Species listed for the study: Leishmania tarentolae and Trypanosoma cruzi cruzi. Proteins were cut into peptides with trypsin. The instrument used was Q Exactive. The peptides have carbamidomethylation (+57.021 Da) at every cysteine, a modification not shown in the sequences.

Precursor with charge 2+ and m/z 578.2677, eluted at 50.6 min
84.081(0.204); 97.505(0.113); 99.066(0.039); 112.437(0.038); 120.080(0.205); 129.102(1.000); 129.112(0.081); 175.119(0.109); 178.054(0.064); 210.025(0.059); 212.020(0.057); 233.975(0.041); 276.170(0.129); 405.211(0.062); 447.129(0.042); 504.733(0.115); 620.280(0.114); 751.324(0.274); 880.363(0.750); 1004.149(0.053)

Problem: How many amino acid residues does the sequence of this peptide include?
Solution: Residues: 9.

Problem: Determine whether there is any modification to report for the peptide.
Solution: No, there is none to report.

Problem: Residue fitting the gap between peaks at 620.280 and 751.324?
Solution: The difference is 131.044, which corresponds to methionine (M), residue mass 131.040.

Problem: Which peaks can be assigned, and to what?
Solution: 84.081 = immonium K-NH3, 120.080 = immonium F, 129.112 = immonium R, 175.119 = y1, 276.170 = b2, 405.211 = b3, 504.733 = y8 2+, 620.280 = y5, 751.324 = y6, 880.363 = y7

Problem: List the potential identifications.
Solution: FKEMNEMAR
Est. probability: 0.99
Lower-ranked matches: none close

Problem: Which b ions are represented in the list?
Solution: b2 and b3.